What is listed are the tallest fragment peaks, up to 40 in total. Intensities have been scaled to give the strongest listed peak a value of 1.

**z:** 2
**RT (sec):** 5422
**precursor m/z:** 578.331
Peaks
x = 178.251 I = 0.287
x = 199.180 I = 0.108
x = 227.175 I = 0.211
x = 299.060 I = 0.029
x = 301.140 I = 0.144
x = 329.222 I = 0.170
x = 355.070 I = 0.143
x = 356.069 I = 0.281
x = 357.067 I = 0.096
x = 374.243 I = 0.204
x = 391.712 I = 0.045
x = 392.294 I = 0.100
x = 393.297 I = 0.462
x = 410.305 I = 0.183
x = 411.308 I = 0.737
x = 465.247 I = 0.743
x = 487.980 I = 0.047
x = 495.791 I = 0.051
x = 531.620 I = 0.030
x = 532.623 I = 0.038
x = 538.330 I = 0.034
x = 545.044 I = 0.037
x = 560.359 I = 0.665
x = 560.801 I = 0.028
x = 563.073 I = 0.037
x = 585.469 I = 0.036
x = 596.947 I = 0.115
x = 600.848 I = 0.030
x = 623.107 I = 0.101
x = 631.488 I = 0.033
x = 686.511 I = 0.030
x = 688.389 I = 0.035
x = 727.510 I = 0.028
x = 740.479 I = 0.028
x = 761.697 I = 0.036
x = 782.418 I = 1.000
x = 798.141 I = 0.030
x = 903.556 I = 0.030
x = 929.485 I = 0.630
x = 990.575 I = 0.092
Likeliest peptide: LLFPLRYSF
Probability: 99%
Mods: none | Chemical formula: C59H86N12O12 | Monoisotopic mass: 1154.6488 Da | Explained intensity: 43% | Bonds covered: 4 of 8 | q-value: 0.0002 | Organism: Homo sapiens | Measured neutral mass: 1154.647 Da | Stretches of unproven order: P4-R6, Y7-S8
Explained peaks: 782.418 y6, 465.247 y7 2+, 929.485 y7, 227.175 b2, 374.243 b3, 199.180 a2, 990.575 b8, 495.791 b8 2+, 391.712 y6 2+, 740.479 b6

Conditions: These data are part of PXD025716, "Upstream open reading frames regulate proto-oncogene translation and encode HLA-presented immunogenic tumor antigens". Material from Homo sapiens was analysed. Sample details: material: CD34-enriched hematopoietic progenitor cells from mobilized blood; clinical group: benign (no hematological malignancy); extract: HLA class I peptides (W6/32 immunoaffinity); method: nano-LC-MS/MS, Orbitrap Fusion Lumos, CID, positive. The peptides were analyzed without enzymatic digestion. Fragmentation technique: CID.